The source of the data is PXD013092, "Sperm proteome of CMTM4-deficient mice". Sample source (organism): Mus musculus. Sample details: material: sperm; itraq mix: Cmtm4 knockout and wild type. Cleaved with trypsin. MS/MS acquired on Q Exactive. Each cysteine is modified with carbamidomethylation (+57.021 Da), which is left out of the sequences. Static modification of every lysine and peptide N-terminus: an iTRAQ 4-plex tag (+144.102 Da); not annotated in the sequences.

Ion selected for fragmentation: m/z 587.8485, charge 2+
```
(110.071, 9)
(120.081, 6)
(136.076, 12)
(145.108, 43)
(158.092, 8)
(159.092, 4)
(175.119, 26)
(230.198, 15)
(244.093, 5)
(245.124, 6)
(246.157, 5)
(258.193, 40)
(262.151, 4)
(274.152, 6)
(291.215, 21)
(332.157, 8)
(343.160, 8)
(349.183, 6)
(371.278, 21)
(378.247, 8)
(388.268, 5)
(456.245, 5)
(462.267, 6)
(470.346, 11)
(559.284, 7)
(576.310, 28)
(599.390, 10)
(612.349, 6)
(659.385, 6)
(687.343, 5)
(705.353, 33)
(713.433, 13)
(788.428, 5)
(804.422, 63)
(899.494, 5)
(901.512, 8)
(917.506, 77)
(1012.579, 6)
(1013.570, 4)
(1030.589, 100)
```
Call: LIVENLSSR - very strong
Mods: only the fixed ones
Chemical formula: C48[13C]3H91N14[15N]O16
Mass error: -1.3 ppm
Share of listed intensity explained: 68%
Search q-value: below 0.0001
Measured neutral mass: 1173.682 Da
Order not shown by the fragments: none
Annotated peaks:
| m/z | ion |
|---|---|
| 145.108 | intact tag |
| 158.092 | y1-NH3 |
| 175.119 | y1 |
| 230.198 | a1 |
| 244.093 | internal-EN |
| 245.124 | y2-NH3 |
| 258.193 | b1 |
| 262.151 | y2 |
| 332.157 | y3-NH3 |
| 343.160 | internal-VEN |
| 349.183 | y3 |
| 371.278 | b2 |
| 456.245 | internal-IVEN |
| 462.267 | y4 |
| 470.346 | b3 |
| 559.284 | y5-NH3 |
| 576.310 | y5 |
| 599.390 | b4 |
| 687.343 | y6-H2O |
| 705.353 | y6 |
| 713.433 | b5 |
| 804.422 | y7 |
| 899.494 | y8-H2O |
| 917.506 | y8 |